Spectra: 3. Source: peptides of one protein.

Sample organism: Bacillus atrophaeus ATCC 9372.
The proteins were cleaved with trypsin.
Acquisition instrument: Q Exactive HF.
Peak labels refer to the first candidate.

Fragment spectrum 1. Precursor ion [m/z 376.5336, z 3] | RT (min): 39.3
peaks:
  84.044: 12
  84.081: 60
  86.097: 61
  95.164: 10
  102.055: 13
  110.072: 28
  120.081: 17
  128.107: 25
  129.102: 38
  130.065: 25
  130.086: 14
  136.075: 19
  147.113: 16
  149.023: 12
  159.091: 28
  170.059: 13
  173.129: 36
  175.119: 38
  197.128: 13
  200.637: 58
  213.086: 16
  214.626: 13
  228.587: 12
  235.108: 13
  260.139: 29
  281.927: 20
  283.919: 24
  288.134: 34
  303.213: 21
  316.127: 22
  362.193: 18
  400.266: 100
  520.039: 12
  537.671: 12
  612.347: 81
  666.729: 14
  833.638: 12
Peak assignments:
- 175.119: y1 +R
- 303.213: y2 +K
- 400.266: y3 +P
- 200.637: y3 2+
- 612.347: y5 +PD
- 362.193: y6-H2O 2+
- 173.129: a2
- 84.044: immonium E-H2O
- 84.081: immonium K-NH3
- 102.055: immonium E
- 159.091: immonium W
Peptide call: VTWEPDPKR
Confidence in the match: 95%

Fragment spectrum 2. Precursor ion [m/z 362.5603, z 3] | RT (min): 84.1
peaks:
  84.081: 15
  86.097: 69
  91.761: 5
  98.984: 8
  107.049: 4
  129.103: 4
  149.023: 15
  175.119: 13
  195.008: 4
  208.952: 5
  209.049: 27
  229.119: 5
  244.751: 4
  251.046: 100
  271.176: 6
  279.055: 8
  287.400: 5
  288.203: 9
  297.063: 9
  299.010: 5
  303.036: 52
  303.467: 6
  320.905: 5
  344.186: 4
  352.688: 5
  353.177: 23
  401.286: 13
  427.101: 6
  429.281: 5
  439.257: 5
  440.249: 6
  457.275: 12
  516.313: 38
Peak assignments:
- 175.119: y1 +R
- 288.203: y2 +L
- 401.286: y3 +I
- 516.313: y4 +D
- 457.275: b4
- 271.176: y2-NH3
- 440.249: b4-NH3
- 429.281: a4
- 84.081: immonium K-NH3
- 86.097: immonium L/I
Peptide call: KTNLLDILR
Confidence in the match: 99%

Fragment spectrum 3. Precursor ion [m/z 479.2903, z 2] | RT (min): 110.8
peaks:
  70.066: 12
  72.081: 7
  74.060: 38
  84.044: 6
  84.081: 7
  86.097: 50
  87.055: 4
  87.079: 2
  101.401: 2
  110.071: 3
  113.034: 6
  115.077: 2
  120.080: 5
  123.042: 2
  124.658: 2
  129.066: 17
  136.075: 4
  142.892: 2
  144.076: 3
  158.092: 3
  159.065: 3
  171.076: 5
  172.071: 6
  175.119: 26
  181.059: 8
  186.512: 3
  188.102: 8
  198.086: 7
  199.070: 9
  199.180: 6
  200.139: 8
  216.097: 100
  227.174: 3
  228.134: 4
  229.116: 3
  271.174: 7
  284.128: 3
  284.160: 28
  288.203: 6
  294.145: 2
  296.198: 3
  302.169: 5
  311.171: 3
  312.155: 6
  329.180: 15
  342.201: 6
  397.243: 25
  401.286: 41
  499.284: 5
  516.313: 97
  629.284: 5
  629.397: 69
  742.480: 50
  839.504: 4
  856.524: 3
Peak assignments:
- 175.119: y1 +R
- 288.203: y2 +L
- 401.286: y3 +I
- 516.313: y4 +D
- 629.397: y5 +L
- 742.480: y6 +L
- 856.524: y7 +N
- 216.097: b2 +TN
- 329.180: b3 +L
- 158.092: y1-NH3
- 271.174: y2-NH3
- 499.284: y4-NH3
- 839.504: y7-NH3
- 198.086: b2-H2O
- 199.070: b2-NH3
- 311.171: b3-H2O
- 312.155: b3-NH3
- 74.060: a1
- 188.102: a2
- 199.180: LL-CO internal
- 200.139: NL-CO internal
- 227.174: LL internal
- 228.134: NL internal
- 229.116: LD internal
- 342.201: LLD internal
- 86.097: immonium L/I
- 87.055: immonium N
Peptide call: TNLLDILR
Confidence in the match: 99%

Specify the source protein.
isochorismatase (BATR1942_13805, A0ABM5M0K0).

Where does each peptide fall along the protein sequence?
VTWEPDPKR (22-30), KTNLLDILR (131-139), TNLLDILR (132-139).

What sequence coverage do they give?
6%, that is 18 of 311 residues.